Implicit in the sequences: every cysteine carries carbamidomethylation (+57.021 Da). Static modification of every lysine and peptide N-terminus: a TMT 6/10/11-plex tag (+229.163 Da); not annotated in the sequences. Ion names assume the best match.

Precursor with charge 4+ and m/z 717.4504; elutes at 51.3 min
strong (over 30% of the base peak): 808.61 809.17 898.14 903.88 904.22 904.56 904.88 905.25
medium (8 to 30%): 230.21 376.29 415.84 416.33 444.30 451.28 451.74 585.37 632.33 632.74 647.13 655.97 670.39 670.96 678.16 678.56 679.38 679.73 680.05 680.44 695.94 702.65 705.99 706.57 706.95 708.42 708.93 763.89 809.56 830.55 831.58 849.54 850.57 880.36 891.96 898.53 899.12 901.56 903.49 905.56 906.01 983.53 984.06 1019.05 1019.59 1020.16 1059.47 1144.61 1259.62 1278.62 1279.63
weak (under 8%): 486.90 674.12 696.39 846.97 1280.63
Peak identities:
- 376.29: y1 +K
- 830.55: y3 +PK
- 415.84: y3 2+
- 901.56: y4 +A
- 451.28: y4 2+
- 486.90: y5 2+ +A
- 670.96: y9 2+
- 849.54: y10 2+ +K
- 808.61: y16 3+
- 444.30: b2 +TI
- 585.37: b8 2+
- 763.89: b9 2+ +K
- 983.53: b14 2+
- 1019.05: b15 2+ +A
- 680.05: b15 3+
- 416.33: a2
- 831.58: y3 13C
Best candidate: TIPITREEKPAVTAAPKK (90%)
PTMs: only the fixed ones
Theoretical neutral mass: 2865.7827 Da
Precursor mass error: -3.6 ppm
Bond coverage: 7 of 17
Measured neutral mass: 2865.772 Da

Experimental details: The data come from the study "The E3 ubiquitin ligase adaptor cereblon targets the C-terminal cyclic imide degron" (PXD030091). The study covers Homo sapiens and Bos taurus. The study maps C-terminal cyclic imide post-translational modifications in proteins and tests whether the E3 ligase adaptor cereblon recognises them as degrons. Proteomes of tissues (red blood cells, bovine lens) and human cell lines were profiled by TMT-labelled quantitative proteomics to see how cereblon regulates these modifications globally. Proteins were subjected to digestion with trypsin. Instrument: Orbitrap Fusion Lumos (fragmentation by CID). Fragment tolerance: 0.5 m/z.